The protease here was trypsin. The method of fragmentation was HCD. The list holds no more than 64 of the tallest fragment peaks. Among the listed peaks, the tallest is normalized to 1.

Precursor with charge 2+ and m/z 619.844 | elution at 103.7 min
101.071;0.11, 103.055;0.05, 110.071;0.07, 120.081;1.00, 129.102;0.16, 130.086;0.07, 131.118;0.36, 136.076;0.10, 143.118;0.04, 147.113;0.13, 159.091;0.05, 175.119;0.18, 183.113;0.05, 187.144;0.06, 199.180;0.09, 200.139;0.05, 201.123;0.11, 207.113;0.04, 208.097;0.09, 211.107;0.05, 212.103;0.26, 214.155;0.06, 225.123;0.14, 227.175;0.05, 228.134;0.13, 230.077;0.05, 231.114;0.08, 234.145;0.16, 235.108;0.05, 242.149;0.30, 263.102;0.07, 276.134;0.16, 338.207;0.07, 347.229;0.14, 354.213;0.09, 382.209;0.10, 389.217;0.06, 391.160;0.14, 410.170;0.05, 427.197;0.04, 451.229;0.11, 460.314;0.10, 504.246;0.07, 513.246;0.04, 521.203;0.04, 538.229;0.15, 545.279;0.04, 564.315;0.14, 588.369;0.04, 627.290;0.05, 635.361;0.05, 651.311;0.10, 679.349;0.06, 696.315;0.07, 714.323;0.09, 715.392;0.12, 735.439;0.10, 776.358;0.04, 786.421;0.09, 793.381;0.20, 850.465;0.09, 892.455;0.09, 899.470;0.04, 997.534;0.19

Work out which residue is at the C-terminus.
K (lysine).

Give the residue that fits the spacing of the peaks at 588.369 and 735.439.
Peak-to-peak difference 147.070; matches phenylalanine (F), residue mass 147.068.

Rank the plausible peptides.
IQFDFQILSK
P(correct): 0.99

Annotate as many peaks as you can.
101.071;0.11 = imm Q, 103.055;0.05 = unknown, 110.071;0.07 = unknown, 120.081;1.00 = imm F, 129.102;0.16 = y1-H2O+, 130.086;0.07 = y1-NH3+, 131.118;0.36 = unknown, 136.076;0.10 = unknown, 143.118;0.04 = unknown, 147.113;0.13 = y1+, 159.091;0.05 = unknown, 175.119;0.18 = unknown, 183.113;0.05 = unknown, 187.144;0.06 = unknown, 199.180;0.09 = unknown, 200.139;0.05 = unknown, 201.123;0.11 = unknown, 207.113;0.04 = unknown, 208.097;0.09 = unknown, 211.107;0.05 = unknown, 212.103;0.26 = unknown, 214.155;0.06 = a2+, 225.123;0.14 = b2-NH3+, 227.175;0.05 = unknown, 228.134;0.13 = unknown, 230.077;0.05 = unknown, 231.114;0.08 = unknown, 234.145;0.16 = y2+, 235.108;0.05 = unknown, 242.149;0.30 = b2+, 263.102;0.07 = unknown, 276.134;0.16 = unknown, 338.207;0.07 = unknown, 347.229;0.14 = y3+, 354.213;0.09 = unknown, 382.209;0.10 = unknown, 389.217;0.06 = b3+, 391.160;0.14 = int QFD, 410.170;0.05 = int FDF, 427.197;0.04 = unknown, 451.229;0.11 = unknown, 460.314;0.10 = y4+, 504.246;0.07 = b4+, 513.246;0.04 = unknown, 521.203;0.04 = unknown, 538.229;0.15 = int QFDF, 545.279;0.04 = unknown, 564.315;0.14 = unknown, 588.369;0.04 = y5+, 627.290;0.05 = unknown, 635.361;0.05 = unknown, 651.311;0.10 = b5+, 679.349;0.06 = unknown, 696.315;0.07 = unknown, 714.323;0.09 = unknown, 715.392;0.12 = unknown, 735.439;0.10 = y6+, 776.358;0.04 = unknown, 786.421;0.09 = unknown, 793.381;0.20 = unknown, 850.465;0.09 = y7+, 892.455;0.09 = b7+, 899.470;0.04 = unknown, 997.534;0.19 = y8+